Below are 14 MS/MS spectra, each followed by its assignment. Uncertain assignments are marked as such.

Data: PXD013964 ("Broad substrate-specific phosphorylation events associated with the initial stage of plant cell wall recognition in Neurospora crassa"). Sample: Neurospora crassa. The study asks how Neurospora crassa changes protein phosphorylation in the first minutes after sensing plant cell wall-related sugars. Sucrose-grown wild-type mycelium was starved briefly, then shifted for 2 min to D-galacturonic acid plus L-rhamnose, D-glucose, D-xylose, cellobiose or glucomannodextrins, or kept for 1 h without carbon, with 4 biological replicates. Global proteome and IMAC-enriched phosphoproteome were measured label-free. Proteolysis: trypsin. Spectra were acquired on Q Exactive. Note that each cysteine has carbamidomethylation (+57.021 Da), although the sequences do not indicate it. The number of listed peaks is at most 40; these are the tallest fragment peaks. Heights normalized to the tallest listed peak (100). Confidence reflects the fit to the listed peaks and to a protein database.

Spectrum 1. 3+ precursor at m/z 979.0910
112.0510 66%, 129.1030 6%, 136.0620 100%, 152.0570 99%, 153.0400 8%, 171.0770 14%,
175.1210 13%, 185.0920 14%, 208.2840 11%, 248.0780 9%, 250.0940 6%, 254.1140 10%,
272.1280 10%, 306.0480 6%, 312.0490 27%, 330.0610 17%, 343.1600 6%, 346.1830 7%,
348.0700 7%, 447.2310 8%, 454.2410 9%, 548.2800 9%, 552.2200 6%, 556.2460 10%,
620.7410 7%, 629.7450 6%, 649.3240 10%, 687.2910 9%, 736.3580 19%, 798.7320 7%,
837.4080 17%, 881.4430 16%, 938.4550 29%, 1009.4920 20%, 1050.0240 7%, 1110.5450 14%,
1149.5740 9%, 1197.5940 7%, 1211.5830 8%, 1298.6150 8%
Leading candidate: DRS(+79.97)NTMTTSTTSATTSTTATTSTTTGNR via the M+1 peak
Certainty: outside chance
Could also be: DRSNT(+79.97)MTTSTTSATTSTTATTSTTTGNR via the M+1 peak, outside chance; DRSNTMT(+79.97)TSTTSATTSTTATTSTTTGNR via the M+1 peak, outside chance; DRSNTMTTS(+79.97)TTSATTSTTATTSTTTGNR via the M+1 peak, outside chance
Positional isomers that this scan does not fully resolve.
Annotated peaks for the leading candidate:
175.1210  y1
346.1830  y3
447.2310  y4
548.2800  y5
556.2460  b5-H3PO4
629.7450  b11-H2O++
649.3240  y6
687.2910  b6-H3PO4
736.3580  y7
837.4080  y8
938.4550  y9
1009.4920  y10
1110.5450  y11
1211.5830  y12
1298.6150  y13

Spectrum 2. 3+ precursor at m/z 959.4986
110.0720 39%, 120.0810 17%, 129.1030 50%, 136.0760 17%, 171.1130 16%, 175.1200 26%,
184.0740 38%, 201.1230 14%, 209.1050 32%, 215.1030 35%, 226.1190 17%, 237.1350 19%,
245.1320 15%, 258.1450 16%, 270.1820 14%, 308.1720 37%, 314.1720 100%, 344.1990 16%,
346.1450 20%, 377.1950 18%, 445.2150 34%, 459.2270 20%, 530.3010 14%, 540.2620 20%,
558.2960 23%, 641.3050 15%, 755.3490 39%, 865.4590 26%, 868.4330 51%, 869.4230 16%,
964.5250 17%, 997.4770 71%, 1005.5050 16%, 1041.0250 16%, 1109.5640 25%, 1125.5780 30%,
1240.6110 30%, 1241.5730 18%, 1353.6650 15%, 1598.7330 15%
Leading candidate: VDVMIVHAVSLLDELDKELNTYAMR via the M+2 peak
Certainty: secure
Annotated peaks:
110.0720  H immonium
136.0760  Y immonium
171.1130  int AV
175.1200  y1
201.1230  int SL
209.1050  int HA
215.1030  b2
237.1350  int VH
245.1320  int MI
258.1450  int KE
308.1720  int VHA
314.1720  b3
344.1990  int VMI
346.1450  int DVM
377.1950  y3
445.2150  b4
459.2270  int DVMI
530.3010  a5
540.2620  y4
558.2960  b5
641.3050  y5
755.3490  y6
865.4590  b8
868.4330  y7
964.5250  b9
997.4770  y8
1005.5050  y17++
1041.0250  y18++
1109.5640  y19++
1125.5780  y9
1240.6110  y10
1353.6650  y11

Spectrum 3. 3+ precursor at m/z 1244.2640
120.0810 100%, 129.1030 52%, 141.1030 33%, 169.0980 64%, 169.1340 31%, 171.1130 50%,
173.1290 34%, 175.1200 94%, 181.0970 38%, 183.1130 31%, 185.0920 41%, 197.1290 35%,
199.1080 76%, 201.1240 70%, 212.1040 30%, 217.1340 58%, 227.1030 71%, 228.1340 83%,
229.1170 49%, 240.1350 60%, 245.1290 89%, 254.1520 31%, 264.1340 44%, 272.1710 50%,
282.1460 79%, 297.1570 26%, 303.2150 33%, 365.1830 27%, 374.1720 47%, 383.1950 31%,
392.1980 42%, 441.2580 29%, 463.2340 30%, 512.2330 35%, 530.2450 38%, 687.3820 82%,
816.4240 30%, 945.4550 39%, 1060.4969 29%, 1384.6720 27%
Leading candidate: INPTTTEPFFAPFLTLNSSVS(+79.97)PVQDEEPASEKR via the M+2 peak
Certainty: favoured
Could also be: INPTTTEPFFAPFLTLNSS(+79.97)VSPVQDEEPASEKR via the M+2 peak, outside chance; INPTTTEPFFAPFLTLNS(+79.97)SVSPVQDEEPASEKR via the M+2 peak, outside chance
Positional isomers that this scan does not fully resolve.
Annotated peaks for the leading candidate:
120.0810  F immonium
175.1200  y1
228.1340  b2
303.2150  y2
374.1720  int EPF
392.1980  int PFF
463.2340  int PFFA
530.2450  int PTTTE
687.3820  y6
816.4240  y7
945.4550  y8
1060.4969  y9
1384.6720  y12

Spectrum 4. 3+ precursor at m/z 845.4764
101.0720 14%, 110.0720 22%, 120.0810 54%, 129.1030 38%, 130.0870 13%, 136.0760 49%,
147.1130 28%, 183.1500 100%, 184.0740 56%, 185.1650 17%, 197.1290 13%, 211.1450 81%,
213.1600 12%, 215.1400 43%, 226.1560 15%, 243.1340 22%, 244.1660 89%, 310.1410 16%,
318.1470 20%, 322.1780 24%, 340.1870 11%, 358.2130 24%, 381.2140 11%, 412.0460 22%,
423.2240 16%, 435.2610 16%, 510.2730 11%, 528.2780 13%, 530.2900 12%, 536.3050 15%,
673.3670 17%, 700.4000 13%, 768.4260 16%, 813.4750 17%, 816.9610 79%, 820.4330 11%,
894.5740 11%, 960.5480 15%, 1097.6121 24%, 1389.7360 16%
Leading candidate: ELPLFSTLPPDILHFLGLSAQPK via the M+1 peak
Certainty: secure
Annotated peaks:
101.0720  Q immonium
110.0720  H immonium
120.0810  F immonium
129.1030  y1-H2O
130.0870  y1-NH3
147.1130  y1
183.1500  int LP-CO
211.1450  int LP
215.1400  a2
226.1560  y2-H2O
243.1340  b2
244.1660  y2
310.1410  int PPD
322.1780  b3-H2O
340.1870  b3
358.2130  int PLF
423.2240  int LPPD
435.2610  b4-H2O
530.2900  y5
536.3050  int PPDIL
673.3670  int PPDILH
700.4000  y7
768.4260  y14++
816.9610  y15++
960.5480  y9
1097.6121  y10

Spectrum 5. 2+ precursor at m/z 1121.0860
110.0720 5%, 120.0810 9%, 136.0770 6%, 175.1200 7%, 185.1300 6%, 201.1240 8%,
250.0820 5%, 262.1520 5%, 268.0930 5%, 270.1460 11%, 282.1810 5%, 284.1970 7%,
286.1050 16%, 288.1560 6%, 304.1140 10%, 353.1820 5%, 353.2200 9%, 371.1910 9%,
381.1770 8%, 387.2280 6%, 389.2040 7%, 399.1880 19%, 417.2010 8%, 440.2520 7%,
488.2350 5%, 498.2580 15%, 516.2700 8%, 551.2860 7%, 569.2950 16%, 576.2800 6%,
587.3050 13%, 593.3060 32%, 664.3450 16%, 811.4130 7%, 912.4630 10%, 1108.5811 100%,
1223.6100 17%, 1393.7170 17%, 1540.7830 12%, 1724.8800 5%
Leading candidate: ESSLVAIFGIDPVTFAPYASR via the M+1 peak
Certainty: secure
Annotated peaks:
120.0810  F immonium
136.0770  Y immonium
175.1200  y1
185.1300  int AI
201.1240  int SL
262.1520  y2
270.1460  int SSL-H2O
284.1970  int LVA
286.1050  b3-H2O
288.1560  int SSL
304.1140  b3
387.2280  int SSLV
389.2040  a4
399.1880  b4-H2O
417.2010  b4
498.2580  b5-H2O
516.2700  b5
569.2950  b6-H2O
576.2800  y5-NH3
587.3050  b6
593.3060  y5
664.3450  y6
811.4130  y7
912.4630  y8
1108.5811  y10
1223.6100  y11
1393.7170  y13
1540.7830  y14

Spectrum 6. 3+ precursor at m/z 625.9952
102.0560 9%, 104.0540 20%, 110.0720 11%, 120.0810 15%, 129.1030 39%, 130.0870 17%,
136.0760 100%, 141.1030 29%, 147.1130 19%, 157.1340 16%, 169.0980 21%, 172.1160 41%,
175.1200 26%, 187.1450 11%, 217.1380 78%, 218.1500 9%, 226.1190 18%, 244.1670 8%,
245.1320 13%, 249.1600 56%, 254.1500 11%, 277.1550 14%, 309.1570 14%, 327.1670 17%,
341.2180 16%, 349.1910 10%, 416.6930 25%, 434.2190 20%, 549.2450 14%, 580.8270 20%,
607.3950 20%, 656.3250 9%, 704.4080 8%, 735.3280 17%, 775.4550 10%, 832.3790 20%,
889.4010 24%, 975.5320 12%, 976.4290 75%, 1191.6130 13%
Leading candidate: MLPAGTITDAEANKLMAK via the M+1 peak
Certainty: probable
Annotated peaks:
102.0560  E immonium
104.0540  M immonium
129.1030  y1-H2O
130.0870  y1-NH3
147.1130  y1
217.1380  a2
218.1500  y2
226.1190  int PAG
245.1320  b2
327.1670  int PAGT
349.1910  y3
704.4080  y6
775.4550  y7
975.5320  y9
1191.6130  y11

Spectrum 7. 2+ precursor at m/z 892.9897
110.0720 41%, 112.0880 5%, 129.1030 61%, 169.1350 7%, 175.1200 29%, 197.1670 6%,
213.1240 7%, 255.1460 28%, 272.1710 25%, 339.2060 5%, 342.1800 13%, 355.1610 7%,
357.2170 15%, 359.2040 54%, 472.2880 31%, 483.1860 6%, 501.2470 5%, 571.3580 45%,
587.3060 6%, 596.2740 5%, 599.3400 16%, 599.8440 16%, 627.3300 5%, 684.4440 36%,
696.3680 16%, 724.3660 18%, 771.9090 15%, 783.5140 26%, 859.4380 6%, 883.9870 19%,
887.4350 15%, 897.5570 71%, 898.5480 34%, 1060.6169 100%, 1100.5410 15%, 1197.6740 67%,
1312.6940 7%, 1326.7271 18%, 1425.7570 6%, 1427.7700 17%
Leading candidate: KLDTEHYNVIVISPR via the M+1 peak
Certainty: secure
Annotated peaks:
110.0720  H immonium
112.0880  R-NH3 immonium
175.1200  y1
255.1460  y2-NH3
272.1710  y2
339.2060  b3-H2O
342.1800  y3-NH3
357.2170  b3
359.2040  y3
472.2880  y4
483.1860  int DTEH
501.2470  b8++
571.3580  y5
587.3060  b5
599.3400  y10++
599.8440  y10++ isotope
684.4440  y6
696.3680  a6
724.3660  b6
771.9090  y13++
783.5140  y7
859.4380  a7
883.9870  p-NH3++
887.4350  b7
897.5570  y8
1060.6169  y9
1100.5410  b9
1197.6740  y10
1312.6940  b11
1326.7271  y11
1425.7570  b12
1427.7700  y12

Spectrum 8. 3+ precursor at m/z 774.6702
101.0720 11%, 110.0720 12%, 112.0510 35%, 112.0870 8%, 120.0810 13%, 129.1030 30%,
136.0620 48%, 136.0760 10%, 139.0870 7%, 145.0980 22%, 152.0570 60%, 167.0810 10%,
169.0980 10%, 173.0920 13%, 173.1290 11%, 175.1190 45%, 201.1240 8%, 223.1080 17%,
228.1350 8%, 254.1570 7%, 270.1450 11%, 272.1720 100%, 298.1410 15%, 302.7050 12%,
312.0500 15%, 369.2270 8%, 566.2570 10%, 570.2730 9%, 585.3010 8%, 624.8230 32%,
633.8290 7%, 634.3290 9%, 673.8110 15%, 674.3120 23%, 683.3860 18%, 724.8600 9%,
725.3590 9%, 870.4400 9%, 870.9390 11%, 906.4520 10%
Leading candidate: TAGSTRYPNS(+79.97)LNVQS(+79.97)PTDPR via the M+1 peak
Certainty: outside chance
Could also be: TAGS(+79.97)TRYPNSLNVQS(+79.97)PTDPR via the M+1 peak, outside chance; TAGST(+79.97)RYPNSLNVQS(+79.97)PTDPR via the M+1 peak, outside chance
Positional isomers that this scan does not fully resolve.
Annotated peaks for the leading candidate:
101.0720  Q immonium
112.0870  R-NH3 immonium
136.0760  Y immonium
145.0980  a2
173.0920  b2
175.1190  y1
272.1720  y2
585.3010  y5

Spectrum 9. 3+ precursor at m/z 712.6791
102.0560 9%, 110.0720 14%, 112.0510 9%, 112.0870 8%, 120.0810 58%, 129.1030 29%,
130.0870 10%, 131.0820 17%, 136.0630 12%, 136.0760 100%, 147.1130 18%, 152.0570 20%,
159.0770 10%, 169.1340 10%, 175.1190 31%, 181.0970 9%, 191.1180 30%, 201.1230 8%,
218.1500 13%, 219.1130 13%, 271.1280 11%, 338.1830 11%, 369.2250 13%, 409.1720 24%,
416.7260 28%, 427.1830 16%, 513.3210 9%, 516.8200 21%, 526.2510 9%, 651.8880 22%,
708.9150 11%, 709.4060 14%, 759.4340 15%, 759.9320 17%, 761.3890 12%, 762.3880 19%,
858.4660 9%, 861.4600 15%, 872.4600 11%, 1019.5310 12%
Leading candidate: SAYS(+79.97)ETNGNVPSLRPLPPR via the M+1 peak
Certainty: probable
Annotated peaks:
102.0560  E immonium
112.0870  R-NH3 immonium
131.0820  a2
136.0760  Y immonium
159.0770  b2
175.1190  y1
369.2250  y3
516.8200  y9++
651.8880  y12++
708.9150  y13++
759.4340  y14++
759.9320  y14++ isotope
858.4660  y16-H3PO4++

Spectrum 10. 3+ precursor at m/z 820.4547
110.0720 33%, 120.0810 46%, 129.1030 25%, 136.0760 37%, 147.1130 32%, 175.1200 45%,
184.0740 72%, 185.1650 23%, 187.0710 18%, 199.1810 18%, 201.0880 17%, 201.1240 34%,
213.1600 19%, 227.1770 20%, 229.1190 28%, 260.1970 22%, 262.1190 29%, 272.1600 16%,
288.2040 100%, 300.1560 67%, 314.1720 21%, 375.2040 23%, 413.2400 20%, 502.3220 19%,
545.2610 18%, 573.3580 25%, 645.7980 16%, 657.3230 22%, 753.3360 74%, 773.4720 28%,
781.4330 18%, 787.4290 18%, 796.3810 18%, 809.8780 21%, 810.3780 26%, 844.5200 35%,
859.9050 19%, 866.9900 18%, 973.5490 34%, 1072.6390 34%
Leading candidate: ADIIFNILSNDAVVEASIAEILK via the M+1 peak
Certainty: probable
Annotated peaks:
120.0810  F immonium
129.1030  y1-H2O
147.1130  y1
187.0710  b2
260.1970  y2
272.1600  a3
300.1560  b3
314.1720  int IAE
375.2040  int IFN
413.2400  b4
502.3220  y4
573.3580  y5
657.3230  b6-NH3
773.4720  y7
787.4290  b7
844.5200  y8
973.5490  y9
1072.6390  y10

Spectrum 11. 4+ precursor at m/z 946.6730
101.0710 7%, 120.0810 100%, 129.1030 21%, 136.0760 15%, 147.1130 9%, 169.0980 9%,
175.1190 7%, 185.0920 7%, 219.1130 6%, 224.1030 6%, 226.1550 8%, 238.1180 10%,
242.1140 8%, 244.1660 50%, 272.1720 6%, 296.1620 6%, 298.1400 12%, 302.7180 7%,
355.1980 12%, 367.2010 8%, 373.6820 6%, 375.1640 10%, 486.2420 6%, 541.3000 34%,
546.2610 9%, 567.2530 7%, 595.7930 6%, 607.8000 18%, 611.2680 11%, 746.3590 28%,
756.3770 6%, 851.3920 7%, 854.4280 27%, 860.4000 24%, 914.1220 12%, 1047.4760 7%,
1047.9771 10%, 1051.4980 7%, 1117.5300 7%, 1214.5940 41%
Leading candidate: SAPPTAMSSPNVS(+79.97)PPHSYSPYNFAPSGLNPYSHSR via the M+2 peak
Certainty: outside chance
Could also be: SAPPTAMSS(+79.97)PNVSPPHSYSPYNFAPSGLNPYSHSR via the M+2 peak, outside chance; SAPPTAMSSPNVSPPHSYS(+79.97)PYNFAPSGLNPYSHSR via the M+2 peak, outside chance; S(+79.97)APPTAMSSPNVSPPHSYSPYNFAPSGLNPYSHSR via the M+2 peak, outside chance
Positional isomers that this scan does not fully resolve.
Annotated peaks for the leading candidate:
120.0810  F immonium
136.0760  Y immonium
169.0980  int AP
175.1190  y1
185.0920  int SP
219.1130  int FA
224.1030  int PSG-H2O
238.1180  b3-H2O
242.1140  int PSG
296.1620  int PPT
355.1980  int PSGL
373.6820  y6++
375.1640  int PYN
486.2420  y4
607.8000  y11++
746.3590  y6
860.4000  y7
1117.5300  y10
1214.5940  y11

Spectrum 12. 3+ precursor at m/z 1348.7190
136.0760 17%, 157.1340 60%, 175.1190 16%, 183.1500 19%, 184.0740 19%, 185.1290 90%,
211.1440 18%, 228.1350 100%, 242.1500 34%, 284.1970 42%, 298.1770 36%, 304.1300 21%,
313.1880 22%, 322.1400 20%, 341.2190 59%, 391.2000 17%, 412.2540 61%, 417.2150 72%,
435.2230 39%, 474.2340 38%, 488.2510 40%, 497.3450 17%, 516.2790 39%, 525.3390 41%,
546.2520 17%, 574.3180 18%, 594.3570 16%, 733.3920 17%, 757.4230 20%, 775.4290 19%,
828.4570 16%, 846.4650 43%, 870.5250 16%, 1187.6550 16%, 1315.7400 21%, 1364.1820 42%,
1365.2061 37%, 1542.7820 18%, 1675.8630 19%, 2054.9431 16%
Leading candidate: ALVQLSYAIGVAEPLSIYVDTYGTSDKTSEELVQIIR via the M+2 peak
Certainty: probable
Annotated peaks:
136.0760  Y immonium
157.1340  a2
175.1190  y1
183.1500  int PL-CO
185.1290  b2
211.1440  int PL
228.1350  int VQ
242.1500  int QL
284.1970  b3
298.1770  int PLS
304.1300  int SYA-H2O
322.1400  int SYA
341.2190  int LVQ
412.2540  b4
435.2230  int LSYA
497.3450  a5
525.3390  b5
574.3180  int PLSIY
594.3570  b6-H2O
757.4230  b7-H2O
775.4290  b7
828.4570  b8-H2O
846.4650  b8
870.5250  y7
1187.6550  y10
1315.7400  b13
1364.1820  y24++
1675.8630  y15

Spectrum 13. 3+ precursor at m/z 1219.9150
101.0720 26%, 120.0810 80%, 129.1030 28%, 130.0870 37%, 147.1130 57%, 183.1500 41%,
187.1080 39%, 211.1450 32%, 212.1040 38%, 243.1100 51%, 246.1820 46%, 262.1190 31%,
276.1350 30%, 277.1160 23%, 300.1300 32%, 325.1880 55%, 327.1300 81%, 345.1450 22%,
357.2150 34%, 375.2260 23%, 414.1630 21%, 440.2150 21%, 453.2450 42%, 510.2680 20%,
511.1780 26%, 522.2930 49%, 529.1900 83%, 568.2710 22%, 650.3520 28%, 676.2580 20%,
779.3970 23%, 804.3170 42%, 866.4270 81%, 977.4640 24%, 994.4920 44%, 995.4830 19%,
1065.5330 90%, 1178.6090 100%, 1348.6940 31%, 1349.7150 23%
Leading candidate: DVPNDSDFQFNFQSVDPLNQGILAQSEQFEVK via the M+2 peak
Certainty: favoured
Could also be: DVPNDSDFQFNFQSVDPLN(+0.98)QGILAQSEQFEVK via the M+1 peak, outside chance; DVPN(+0.98)DSDFQFNFQSVDPLNQGILAQSEQFEVK via the M+1 peak, outside chance; DVPNDSDFQFN(+0.98)FQSVDPLNQGILAQSEQFEVK via the M+1 peak, outside chance
The 1 Da shift has two readings: isotope or deamidation.
Annotated peaks for the leading candidate:
101.0720  Q immonium
120.0810  F immonium
129.1030  y1-H2O
130.0870  y1-NH3
147.1130  y1
183.1500  int PL-CO
187.1080  a2
211.1450  int PL
212.1040  int PN
243.1100  int NQ
246.1820  y2
262.1190  int FN
276.1350  int FQ
300.1300  int NQG
325.1880  int PLN
327.1300  int PND
357.2150  y3-H2O
375.2260  y3
414.1630  int PNDS
440.2150  int DPLN
453.2450  int PLNQ
510.2680  int PLNQG
522.2930  y4
529.1900  int PNDSD
650.3520  y5
676.2580  int PNDSDF
779.3970  y6
866.4270  y7
977.4640  y8-NH3
994.4920  y8
1065.5330  y9
1178.6090  y10

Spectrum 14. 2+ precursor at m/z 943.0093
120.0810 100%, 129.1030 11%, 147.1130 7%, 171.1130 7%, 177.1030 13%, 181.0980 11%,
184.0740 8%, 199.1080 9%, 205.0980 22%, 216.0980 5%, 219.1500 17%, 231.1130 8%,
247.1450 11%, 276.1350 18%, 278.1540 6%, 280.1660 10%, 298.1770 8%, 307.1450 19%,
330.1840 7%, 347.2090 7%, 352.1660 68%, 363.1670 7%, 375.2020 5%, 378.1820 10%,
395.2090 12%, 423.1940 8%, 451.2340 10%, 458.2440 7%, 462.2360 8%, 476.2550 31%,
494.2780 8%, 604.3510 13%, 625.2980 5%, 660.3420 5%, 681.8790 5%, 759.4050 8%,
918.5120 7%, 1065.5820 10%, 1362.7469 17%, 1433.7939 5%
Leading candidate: GFFVAPTVFTNVKPTMK via the M+1 peak
Certainty: secure
Annotated peaks:
120.0810  F immonium
129.1030  y1-H2O
147.1130  y1
171.1130  int VA
177.1030  a2
181.0980  int PT-H2O
199.1080  int PT
205.0980  b2
216.0980  int TN
219.1500  int FV-CO
247.1450  int FV
278.1540  y2
280.1660  int PTV-H2O
298.1770  int PTV
352.1660  b3
363.1670  int FTN
451.2340  b4
458.2440  y4-H2O
462.2360  int VFTN
476.2550  y4
604.3510  y5
660.3420  int PTVFTN
681.8790  y12++
918.5120  y8
1065.5820  y9
1362.7469  y12
1433.7939  y13